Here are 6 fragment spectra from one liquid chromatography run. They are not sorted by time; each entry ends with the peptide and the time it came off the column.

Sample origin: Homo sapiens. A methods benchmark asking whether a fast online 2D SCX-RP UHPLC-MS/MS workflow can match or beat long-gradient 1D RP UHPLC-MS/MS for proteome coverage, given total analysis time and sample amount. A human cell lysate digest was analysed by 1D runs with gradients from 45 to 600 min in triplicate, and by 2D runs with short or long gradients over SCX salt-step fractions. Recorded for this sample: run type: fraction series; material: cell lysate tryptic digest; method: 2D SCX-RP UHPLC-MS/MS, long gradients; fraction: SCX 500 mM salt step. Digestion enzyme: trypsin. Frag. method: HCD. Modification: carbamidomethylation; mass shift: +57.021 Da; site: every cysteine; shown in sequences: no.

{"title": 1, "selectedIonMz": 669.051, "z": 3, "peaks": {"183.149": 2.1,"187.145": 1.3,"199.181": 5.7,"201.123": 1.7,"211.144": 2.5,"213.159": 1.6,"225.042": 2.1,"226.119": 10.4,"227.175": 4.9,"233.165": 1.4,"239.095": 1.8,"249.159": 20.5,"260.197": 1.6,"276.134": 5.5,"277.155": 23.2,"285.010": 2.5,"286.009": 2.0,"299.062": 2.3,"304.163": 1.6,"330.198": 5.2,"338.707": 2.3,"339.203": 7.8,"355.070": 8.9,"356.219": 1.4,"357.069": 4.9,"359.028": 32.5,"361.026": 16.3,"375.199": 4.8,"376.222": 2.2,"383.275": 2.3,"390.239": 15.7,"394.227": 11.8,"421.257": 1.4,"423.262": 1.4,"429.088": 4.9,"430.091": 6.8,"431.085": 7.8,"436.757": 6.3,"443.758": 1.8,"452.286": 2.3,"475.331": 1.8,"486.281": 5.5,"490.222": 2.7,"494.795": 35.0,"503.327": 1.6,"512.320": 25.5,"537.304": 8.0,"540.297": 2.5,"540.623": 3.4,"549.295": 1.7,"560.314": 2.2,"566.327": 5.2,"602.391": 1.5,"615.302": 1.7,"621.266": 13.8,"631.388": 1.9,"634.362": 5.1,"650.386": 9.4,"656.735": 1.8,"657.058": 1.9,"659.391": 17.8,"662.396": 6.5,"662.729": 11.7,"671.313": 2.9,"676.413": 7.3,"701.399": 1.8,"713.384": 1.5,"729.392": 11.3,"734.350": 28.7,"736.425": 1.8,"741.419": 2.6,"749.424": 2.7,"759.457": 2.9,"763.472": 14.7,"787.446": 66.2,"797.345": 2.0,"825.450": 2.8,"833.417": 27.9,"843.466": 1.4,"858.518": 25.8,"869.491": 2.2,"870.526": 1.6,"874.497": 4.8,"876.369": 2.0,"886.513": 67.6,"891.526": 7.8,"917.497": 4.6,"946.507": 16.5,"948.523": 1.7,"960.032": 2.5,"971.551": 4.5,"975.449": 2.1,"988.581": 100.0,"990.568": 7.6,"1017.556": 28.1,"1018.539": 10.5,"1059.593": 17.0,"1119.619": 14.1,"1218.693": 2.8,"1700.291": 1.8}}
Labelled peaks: 260.197 (y(2) +LK), 423.262 (y(3) +Y), 537.304 (y(4) +N), 650.386 (y(5) +L), 763.472 (y(6) +L), 891.526 (y(7) +Q), 988.581 (y(8) +P), 494.795 (y(8)²⁺), 1119.619 (y(9) +M), 560.314 (y(9)²⁺), 1218.693 (y(10) +V), 383.275 (b(3) +RIL), 512.320 (b(4) +E), 659.391 (b(5) +F), 330.198 (b(5)²⁺), 787.446 (b(6) +Q), 394.227 (b(6)²⁺), 886.513 (b(7) +V), 443.758 (b(7)²⁺), 1017.556 (b(8) +M), 874.497 (y(7)-NH3), 971.551 (y(8)-NH3), 486.281 (y(8)-NH3²⁺), 869.491 (b(7)-NH3), 549.295 (b(9)-NH3²⁺), 631.388 (a(5)), 759.457 (a(6)), 858.518 (a(7)), 199.181 (int IL-CO), 226.119 (int PQ), 227.175 (int IL), 276.134 (int FQ), 339.203 (int PQL), 356.219 (int ILE), 452.286 (int PQLL), 566.327 (int PQLLN), 729.392 (int PQLLNY)
First choice: RILEFQVMPQLLNYLK
P(correct): 99%
Another precursor seems to contribute: YLLLVLMDAER [z=2] - 277.155 (b(2)), 304.163 (y(2)), 375.199 (y(3)), 390.239 (b(3)), 490.222 (y(4)), 602.391 (b(5)), 621.266 (y(5)), 734.350 (y(6)), 833.417 (y(7)), 946.507 (y(8)), 1059.593 (y(9))
Eluted at 150.1 min

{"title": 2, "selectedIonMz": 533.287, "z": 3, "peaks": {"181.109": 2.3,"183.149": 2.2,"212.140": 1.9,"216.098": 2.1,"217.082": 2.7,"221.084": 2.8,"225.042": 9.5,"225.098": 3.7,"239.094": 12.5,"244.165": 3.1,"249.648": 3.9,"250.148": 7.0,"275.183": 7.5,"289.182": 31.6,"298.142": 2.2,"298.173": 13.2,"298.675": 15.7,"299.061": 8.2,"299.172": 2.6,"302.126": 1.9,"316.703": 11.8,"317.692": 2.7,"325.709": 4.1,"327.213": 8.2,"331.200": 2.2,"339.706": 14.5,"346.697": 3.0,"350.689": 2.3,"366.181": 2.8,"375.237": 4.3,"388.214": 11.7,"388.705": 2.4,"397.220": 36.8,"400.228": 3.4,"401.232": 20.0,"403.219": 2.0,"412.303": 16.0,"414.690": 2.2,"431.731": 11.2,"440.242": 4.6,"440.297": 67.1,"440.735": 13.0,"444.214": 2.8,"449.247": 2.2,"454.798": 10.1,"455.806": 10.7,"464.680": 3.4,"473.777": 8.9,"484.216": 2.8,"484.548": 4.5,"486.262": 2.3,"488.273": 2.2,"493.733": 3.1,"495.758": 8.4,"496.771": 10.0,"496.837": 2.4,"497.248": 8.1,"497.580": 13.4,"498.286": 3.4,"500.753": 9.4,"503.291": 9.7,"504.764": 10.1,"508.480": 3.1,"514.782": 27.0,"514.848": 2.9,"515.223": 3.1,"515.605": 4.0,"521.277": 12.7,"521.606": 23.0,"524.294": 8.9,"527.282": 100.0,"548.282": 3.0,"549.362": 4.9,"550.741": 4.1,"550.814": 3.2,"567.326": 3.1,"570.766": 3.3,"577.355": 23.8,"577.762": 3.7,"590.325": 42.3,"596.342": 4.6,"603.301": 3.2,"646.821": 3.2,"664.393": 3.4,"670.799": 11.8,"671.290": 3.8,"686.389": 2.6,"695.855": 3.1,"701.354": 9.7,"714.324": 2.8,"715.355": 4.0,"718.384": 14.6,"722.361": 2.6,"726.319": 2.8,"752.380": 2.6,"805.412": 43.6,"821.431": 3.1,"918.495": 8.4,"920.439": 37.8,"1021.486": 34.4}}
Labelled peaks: 375.237 (y(3) +SLR), 503.291 (y(4) +Q), 590.325 (y(5) +S), 718.384 (y(6) +Q), 805.412 (y(7) +S), 920.439 (y(8) +D), 1021.486 (y(9) +T), 327.213 (b(3) +RGI), 440.297 (b(4) +L), 577.355 (b(5) +H), 289.182 (b(5)²⁺), 339.706 (b(6)²⁺ +T), 397.220 (b(7)²⁺ +D), 440.735 (b(8)²⁺ +S), 504.764 (b(9)²⁺ +Q), 548.282 (b(10)²⁺ +S), 486.262 (y(4)-NH3), 701.354 (y(6)-NH3), 350.689 (y(6)-H2O²⁺), 570.766 (y(10)-H2O²⁺), 212.140 (b(4)-NH3²⁺), 388.214 (b(7)-H2O²⁺), 388.705 (b(7)-NH3²⁺), 431.731 (b(8)-H2O²⁺), 495.758 (b(9)-H2O²⁺), 603.301 (b(11)-H2O²⁺), 646.821 (b(12)-H2O²⁺), 412.303 (a(4)), 549.362 (a(5)), 527.282 (parent-H2O³⁺), 216.098 (int SQ), 217.082 (int TD)
First choice: RGILHTDSQSQSLR
P(correct): 99%
Eluted at 30.8 min

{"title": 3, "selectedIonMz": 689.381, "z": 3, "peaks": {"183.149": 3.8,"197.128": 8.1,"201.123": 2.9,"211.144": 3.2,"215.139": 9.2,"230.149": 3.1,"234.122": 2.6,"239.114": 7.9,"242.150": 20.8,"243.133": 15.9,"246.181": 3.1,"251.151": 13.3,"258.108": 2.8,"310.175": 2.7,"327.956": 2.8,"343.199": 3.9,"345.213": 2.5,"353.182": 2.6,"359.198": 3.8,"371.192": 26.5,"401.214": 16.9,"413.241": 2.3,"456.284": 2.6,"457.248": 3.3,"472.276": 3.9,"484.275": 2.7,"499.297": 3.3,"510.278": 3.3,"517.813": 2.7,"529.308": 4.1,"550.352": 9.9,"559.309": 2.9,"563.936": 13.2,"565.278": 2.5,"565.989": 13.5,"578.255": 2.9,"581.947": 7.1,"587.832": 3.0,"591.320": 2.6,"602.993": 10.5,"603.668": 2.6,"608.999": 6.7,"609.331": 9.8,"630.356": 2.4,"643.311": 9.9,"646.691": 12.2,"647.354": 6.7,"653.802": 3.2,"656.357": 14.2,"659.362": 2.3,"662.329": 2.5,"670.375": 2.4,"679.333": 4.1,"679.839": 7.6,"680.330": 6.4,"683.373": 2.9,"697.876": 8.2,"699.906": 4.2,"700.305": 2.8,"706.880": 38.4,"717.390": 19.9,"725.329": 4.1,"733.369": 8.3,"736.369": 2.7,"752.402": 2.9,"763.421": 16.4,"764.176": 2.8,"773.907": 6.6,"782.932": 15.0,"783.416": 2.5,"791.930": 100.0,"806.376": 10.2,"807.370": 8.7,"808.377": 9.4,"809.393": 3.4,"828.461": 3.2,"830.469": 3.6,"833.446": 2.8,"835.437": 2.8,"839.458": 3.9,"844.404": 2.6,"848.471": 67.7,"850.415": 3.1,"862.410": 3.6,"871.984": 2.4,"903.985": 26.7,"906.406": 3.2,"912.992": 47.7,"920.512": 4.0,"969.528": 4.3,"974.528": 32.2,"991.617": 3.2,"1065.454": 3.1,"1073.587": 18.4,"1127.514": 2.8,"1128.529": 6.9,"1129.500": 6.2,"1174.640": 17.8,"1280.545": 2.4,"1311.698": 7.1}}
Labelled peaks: 401.214 (y(3) +PER), 529.308 (y(4) +K), 630.356 (y(5) +T), 717.390 (y(6) +S), 359.198 (y(6)²⁺), 830.469 (y(7) +L), 974.528 (y(9) +GS), 1073.587 (y(10) +V), 1174.640 (y(11) +T), 587.832 (y(11)²⁺), 1311.698 (y(12) +H), 656.357 (y(12)²⁺), 706.880 (y(13)²⁺ +T), 763.421 (y(14)²⁺ +I), 791.930 (y(15)²⁺ +G), 848.471 (y(16)²⁺ +L), 912.992 (y(17)²⁺ +Q[Deamidated]), 608.999 (y(17)³⁺), 969.528 (y(18)²⁺ +I), 646.691 (y(18)³⁺), 670.375 (y(19)³⁺ +A), 242.150 (b(3) +GAI), 371.192 (b(4) +Q[Deamidated]), 484.275 (b(5) +L), 647.354 (y(12)-H2O²⁺), 697.876 (y(13)-H2O²⁺), 782.932 (y(15)-H2O²⁺), 783.416 (y(15)-NH3²⁺), 839.458 (y(16)-H2O²⁺), 903.985 (y(17)-H2O²⁺), 353.182 (b(4)-H2O), 343.199 (a(4)), 456.284 (a(5)), 683.373 (parent-H2O³⁺), 197.128 (int IT-H2O), 201.123 (int TV), 215.139 (int IT), 230.149 (int TK), 239.114 (int TH), 243.133 (int IQ[Deamidated]), 413.241 (int IQ[Deamidated]LG), 609.331 (y(17)³⁺ isotope)
First choice: GAIQ[Deamidated]LGITHTVGSLSTKPER
P(correct): 99%
Eluted at 83.2 min

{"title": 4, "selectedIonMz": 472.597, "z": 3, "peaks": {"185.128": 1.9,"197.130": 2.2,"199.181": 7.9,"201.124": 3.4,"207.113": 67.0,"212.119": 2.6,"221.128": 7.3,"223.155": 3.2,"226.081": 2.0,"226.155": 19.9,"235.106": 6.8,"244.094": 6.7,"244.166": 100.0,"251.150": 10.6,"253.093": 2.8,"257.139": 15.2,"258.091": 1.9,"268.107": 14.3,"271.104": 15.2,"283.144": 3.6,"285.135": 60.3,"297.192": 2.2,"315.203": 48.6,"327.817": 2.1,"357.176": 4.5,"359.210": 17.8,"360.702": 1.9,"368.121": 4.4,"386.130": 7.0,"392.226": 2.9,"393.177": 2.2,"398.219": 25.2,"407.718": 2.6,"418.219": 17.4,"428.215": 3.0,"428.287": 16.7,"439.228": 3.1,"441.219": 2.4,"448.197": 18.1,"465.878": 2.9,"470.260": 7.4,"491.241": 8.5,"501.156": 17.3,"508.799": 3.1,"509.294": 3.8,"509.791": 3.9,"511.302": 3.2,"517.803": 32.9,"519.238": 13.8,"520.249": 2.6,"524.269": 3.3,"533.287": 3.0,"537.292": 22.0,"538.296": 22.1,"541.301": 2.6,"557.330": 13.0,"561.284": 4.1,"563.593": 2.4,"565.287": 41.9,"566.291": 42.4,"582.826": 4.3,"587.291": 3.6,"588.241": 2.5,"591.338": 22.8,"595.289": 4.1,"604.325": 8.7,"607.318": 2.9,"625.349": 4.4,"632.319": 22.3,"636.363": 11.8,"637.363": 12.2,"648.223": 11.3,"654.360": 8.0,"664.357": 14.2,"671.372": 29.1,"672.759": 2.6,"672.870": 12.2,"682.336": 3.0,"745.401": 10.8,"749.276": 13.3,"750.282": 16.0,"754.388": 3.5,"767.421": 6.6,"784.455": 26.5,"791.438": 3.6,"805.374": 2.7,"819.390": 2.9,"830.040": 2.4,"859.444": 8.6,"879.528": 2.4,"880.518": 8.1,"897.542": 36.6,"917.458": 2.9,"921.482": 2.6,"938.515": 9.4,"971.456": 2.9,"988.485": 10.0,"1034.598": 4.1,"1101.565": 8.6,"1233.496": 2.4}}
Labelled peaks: 244.166 (y(2) +PK), 315.203 (y(3) +A), 428.287 (y(4) +I), 557.330 (y(5) +Q[Deamidated]), 671.372 (y(6) +N), 784.455 (y(7) +L), 897.542 (y(8) +L), 1034.598 (y(9) +H), 517.803 (y(9)²⁺), 591.338 (y(10)²⁺ +F), 672.870 (y(11)²⁺ +Y), 235.106 (b(2) +AY), 519.238 (b(4) +FH), 632.319 (b(5) +L), 745.401 (b(6) +L), 859.444 (b(7) +N), 988.485 (b(8) +Q[Deamidated]), 1101.565 (b(9) +I), 226.155 (y(2)-H2O), 297.192 (y(3)-H2O), 767.421 (y(7)-NH3), 880.518 (y(8)-NH3), 509.294 (y(9)-NH3²⁺), 582.826 (y(10)-NH3²⁺), 664.357 (y(11)-NH3²⁺), 971.456 (b(8)-NH3), 207.113 (a(2)), 491.241 (a(4)), 604.325 (a(5)), 185.128 (int IA), 223.155 (int HL-CO), 244.094 (int NQ[Deamidated]), 251.150 (int HL), 257.139 (int FH-CO), 285.135 (int FH), 357.176 (int LNQ[Deamidated]), 398.219 (int FHL), 428.215 (int NQ[Deamidated]IA), 448.197 (int YFH), 470.260 (int LLNQ[Deamidated]), 511.302 (int FHLL), 561.284 (int YFHL), 509.791 (y(9)-NH3²⁺ isotope)
First choice: AYFHLLNQ[Deamidated]IAPK
P(correct): 99%
Eluted at 101.5 min

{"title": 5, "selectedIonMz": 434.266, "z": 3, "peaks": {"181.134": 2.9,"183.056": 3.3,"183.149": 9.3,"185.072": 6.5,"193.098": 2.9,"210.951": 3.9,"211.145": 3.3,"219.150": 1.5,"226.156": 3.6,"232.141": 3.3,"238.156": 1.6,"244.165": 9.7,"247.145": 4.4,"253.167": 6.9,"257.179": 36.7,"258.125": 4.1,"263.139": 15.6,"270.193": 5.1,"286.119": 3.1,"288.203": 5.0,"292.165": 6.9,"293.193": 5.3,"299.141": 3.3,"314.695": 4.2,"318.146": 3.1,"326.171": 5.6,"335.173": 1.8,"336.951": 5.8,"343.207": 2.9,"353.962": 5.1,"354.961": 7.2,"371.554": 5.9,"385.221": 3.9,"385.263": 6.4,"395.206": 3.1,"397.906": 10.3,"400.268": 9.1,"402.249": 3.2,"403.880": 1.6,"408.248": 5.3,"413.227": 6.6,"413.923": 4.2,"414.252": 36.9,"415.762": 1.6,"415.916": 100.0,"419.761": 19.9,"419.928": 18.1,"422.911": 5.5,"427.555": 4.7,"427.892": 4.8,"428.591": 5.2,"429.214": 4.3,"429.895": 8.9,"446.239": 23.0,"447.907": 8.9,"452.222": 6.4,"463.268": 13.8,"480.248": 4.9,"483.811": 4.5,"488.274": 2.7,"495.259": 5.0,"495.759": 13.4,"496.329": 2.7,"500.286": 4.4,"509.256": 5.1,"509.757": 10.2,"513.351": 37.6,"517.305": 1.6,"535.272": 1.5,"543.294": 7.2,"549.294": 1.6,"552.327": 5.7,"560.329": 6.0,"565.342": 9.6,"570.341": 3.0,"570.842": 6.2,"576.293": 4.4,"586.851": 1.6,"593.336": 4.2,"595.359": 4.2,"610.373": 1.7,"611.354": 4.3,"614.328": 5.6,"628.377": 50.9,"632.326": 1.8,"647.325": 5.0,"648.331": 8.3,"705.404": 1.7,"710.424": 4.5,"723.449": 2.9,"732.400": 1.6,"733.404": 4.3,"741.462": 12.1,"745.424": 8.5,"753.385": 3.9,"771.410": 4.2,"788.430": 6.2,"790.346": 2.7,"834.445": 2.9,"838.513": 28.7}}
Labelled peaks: 244.165 (y(2) +PK), 400.268 (y(3) +R), 513.351 (y(4) +L), 257.179 (y(4)²⁺), 628.377 (y(5) +D), 314.695 (y(5)²⁺), 741.462 (y(6) +L), 838.513 (y(7) +P), 419.761 (y(7)²⁺), 483.811 (y(8)²⁺ +K), 565.342 (y(9)²⁺ +Y), 335.173 (b(2) +[Carbamyl]-KY), 463.268 (b(3) +K), 232.141 (b(3)²⁺), 560.329 (b(4) +P), 788.430 (b(6) +LD), 226.156 (y(2)-H2O), 496.329 (y(4)-NH3), 610.373 (y(5)-H2O), 611.354 (y(5)-NH3), 723.449 (y(6)-H2O), 318.146 (b(2)-NH3), 446.239 (b(3)-NH3), 543.294 (b(4)-NH3), 771.410 (b(6)-NH3), 428.591 (parent-NH3³⁺), 326.171 (int PLD), 385.221 (int DLR), 595.359 (int PLDLR)
First choice: [Carbamyl]-KYKPLDLRPK
P(correct): 95%
Eluted at 47.1 min

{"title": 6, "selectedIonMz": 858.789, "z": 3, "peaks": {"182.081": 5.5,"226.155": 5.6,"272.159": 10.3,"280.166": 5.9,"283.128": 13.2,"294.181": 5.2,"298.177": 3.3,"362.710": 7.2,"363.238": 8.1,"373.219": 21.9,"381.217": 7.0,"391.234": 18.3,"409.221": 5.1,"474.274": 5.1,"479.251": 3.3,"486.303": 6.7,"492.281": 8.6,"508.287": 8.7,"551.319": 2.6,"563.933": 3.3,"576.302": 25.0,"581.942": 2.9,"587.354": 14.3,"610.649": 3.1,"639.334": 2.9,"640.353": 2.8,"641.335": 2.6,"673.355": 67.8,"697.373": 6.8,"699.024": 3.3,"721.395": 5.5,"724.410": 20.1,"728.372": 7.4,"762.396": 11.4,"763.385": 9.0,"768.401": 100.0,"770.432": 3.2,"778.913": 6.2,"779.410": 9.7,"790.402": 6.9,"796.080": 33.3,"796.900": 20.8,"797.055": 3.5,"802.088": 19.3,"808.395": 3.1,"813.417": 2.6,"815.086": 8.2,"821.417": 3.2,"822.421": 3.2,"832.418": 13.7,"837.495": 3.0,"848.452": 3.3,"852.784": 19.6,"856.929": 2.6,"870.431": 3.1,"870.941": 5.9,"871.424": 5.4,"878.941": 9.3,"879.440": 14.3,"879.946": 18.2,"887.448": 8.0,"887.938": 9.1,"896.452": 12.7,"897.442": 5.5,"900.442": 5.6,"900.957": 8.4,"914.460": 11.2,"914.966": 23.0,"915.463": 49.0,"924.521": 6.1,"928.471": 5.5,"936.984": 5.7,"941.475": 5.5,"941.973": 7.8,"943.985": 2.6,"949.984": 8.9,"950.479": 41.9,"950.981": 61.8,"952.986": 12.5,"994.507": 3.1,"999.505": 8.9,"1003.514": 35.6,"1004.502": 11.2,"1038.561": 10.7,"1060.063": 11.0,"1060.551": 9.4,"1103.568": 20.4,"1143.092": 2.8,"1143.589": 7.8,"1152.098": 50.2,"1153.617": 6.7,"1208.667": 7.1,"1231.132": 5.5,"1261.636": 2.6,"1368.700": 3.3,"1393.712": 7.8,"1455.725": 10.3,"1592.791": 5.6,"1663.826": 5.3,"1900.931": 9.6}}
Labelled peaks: 373.219 (y(3) +PTR), 486.303 (y(4) +L), 587.354 (y(5) +T), 294.181 (y(5)²⁺), 724.410 (y(6) +H), 362.710 (y(6)²⁺), 837.495 (y(7) +L), 924.521 (y(8) +S), 1038.561 (y(9) +N), 1208.667 (y(11) +GI), 1368.700 (y(12) +C), 1455.725 (y(13) +S), 728.372 (y(13)²⁺), 1592.791 (y(14) +H), 796.900 (y(14)²⁺), 1663.826 (y(15) +A), 832.418 (y(15)²⁺), 896.452 (y(16)²⁺ +Q), 952.986 (y(17)²⁺ +L), 1003.514 (y(18)²⁺ +T), 1060.063 (y(19)²⁺ +L), 1103.568 (y(20)²⁺ +S), 1152.098 (y(21)²⁺ +P), 768.401 (y(21)³⁺), 802.088 (y(22)³⁺ +T), 1231.132 (y(23)²⁺ +G), 272.159 (b(3) +LGT), 994.507 (b(19)²⁺), 887.448 (y(16)-H2O²⁺), 887.938 (y(16)-NH3²⁺), 943.985 (y(17)-H2O²⁺), 1143.092 (y(21)-H2O²⁺), 1143.589 (y(21)-NH3²⁺), 551.319 (b(6)-H2O), 852.784 (parent-H2O³⁺), 280.166 (int PSL-H2O), 298.177 (int PSL)
First choice: LGTPSLTLQAHSCGINSLHTLPTR
P(correct): 99%
Eluted at 86.6 min